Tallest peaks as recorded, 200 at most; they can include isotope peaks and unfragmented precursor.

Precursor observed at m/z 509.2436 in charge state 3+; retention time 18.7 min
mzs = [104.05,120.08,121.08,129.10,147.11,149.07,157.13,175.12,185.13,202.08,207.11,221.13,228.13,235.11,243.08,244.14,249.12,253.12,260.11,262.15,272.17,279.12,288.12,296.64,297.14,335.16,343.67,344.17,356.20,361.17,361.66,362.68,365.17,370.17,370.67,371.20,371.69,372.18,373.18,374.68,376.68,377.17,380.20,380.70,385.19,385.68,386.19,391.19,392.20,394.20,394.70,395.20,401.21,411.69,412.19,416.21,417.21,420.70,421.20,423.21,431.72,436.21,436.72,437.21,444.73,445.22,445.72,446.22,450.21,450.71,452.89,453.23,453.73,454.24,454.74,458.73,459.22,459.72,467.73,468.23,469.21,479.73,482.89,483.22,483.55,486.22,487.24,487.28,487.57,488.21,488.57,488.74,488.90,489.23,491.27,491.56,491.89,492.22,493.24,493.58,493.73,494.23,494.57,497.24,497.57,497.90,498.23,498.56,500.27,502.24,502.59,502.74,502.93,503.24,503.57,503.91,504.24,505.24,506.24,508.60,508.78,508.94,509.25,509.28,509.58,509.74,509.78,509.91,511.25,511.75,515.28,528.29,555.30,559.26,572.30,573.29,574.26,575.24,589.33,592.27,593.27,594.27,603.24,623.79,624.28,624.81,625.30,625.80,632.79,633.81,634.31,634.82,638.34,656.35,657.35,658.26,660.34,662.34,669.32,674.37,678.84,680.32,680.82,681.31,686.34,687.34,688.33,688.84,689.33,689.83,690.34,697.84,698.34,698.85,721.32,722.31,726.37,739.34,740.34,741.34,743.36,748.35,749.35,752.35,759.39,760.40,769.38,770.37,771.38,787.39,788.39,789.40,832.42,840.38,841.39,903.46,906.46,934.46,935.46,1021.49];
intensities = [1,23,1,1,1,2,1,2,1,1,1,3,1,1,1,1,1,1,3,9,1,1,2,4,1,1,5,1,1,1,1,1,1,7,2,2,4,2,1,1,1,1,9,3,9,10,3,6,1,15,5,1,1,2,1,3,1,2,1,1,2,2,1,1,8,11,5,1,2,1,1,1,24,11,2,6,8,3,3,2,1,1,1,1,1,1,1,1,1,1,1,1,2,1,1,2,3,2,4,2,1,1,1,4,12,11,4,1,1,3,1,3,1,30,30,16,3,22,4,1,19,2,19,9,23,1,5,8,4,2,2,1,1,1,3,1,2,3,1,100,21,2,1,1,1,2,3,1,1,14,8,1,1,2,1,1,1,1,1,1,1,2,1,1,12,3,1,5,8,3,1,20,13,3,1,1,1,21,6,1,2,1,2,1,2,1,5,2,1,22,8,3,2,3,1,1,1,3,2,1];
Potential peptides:
1. MQRVGNTFSNESR	0.99
Mods: none
Error: -0.9 ppm
Cleavages seen: 12 of 12
Order not fixed by the main ion series: none
What each peak is:
104.05  imm M
120.08  imm F
121.08  imm F isotope
175.12  y1
202.08  int. SN
207.11  int. FS-CO
221.13  int. TF-CO
235.11  int. FS
243.08  b2-NH3
249.12  int. TF
253.12  y4 2+
260.11  b2
262.15  y2
288.12  y5-NH3 2+
296.64  y5 2+
297.14  y5 2+ isotope
335.16  b6-NH3 2+
343.67  b6 2+
344.17  b6 2+ isotope
361.17  y6-H2O 2+
361.66  y6-NH3 2+
370.17  y6 2+
370.67  y6 2+ isotope
373.18  y3-H2O
385.19  b7-H2O 2+
385.68  b7-NH3 2+
386.19  b7-NH3 2+ isotope
391.19  y3
392.20  y3 isotope
394.20  b7 2+
394.70  b7 2+ isotope
395.20  b7 2+ 2nd isotope
411.69  y7-H2O 2+
412.19  y7-H2O 2+ isotope
416.21  b3
417.21  b3 isotope
420.70  y7 2+
421.20  y7 2+ isotope
458.73  b8-H2O 2+
459.22  b8-NH3 2+
459.72  b8-NH3 2+ isotope
467.73  b8 2+
468.23  b8 2+ isotope
487.28  a4
488.21  y4-NH3
502.24  b9-H2O 2+
502.74  b9-H2O 2+ isotope
503.24  precursor-H2O 3+
503.57  precursor-NH3 3+
503.91  precursor-NH3 3+ isotope
504.24  precursor-NH3 3+ 2nd isotope
505.24  y4
506.24  y4 isotope
509.25  precursor 3+
509.58  precursor 3+ isotope
509.91  precursor 3+ 2nd isotope
511.25  b9 2+
511.75  b9 2+ isotope
515.28  b4
559.26  b10-H2O 2+
572.30  b5
573.29  b5 isotope
574.26  y5-H2O
575.24  y5-NH3
592.27  y5
593.27  y5 isotope
594.27  y5 2nd isotope
623.79  b11-H2O 2+
624.81  y11-H2O 2+
625.30  y11-NH3 2+
625.80  y11-NH3 2+ isotope
632.79  b11 2+
633.81  y11 2+
634.31  y11 2+ isotope
634.82  y11 2+ 2nd isotope
669.32  b6-NH3
686.34  b6
687.34  b6 isotope
688.84  y12-H2O 2+
689.33  y12-NH3 2+
689.83  y12-NH3 2+ isotope
690.34  y12-NH3 2+ 2nd isotope
697.84  y12 2+
698.34  y12 2+ isotope
698.85  y12 2+ 2nd isotope
721.32  y6-H2O
722.31  y6-NH3
739.34  y6
740.34  y6 isotope
741.34  y6 2nd isotope
759.39  a7
760.40  a7 isotope
769.38  b7-H2O
787.39  b7
788.39  b7 isotope
789.40  b7 2nd isotope
840.38  y7
841.39  y7 isotope
906.46  a8
934.46  b8
935.46  b8 isotope
1021.49  b9

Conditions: Sample conditions: run type: standard. Fragmentation = HCD. Material: synthetic peptides.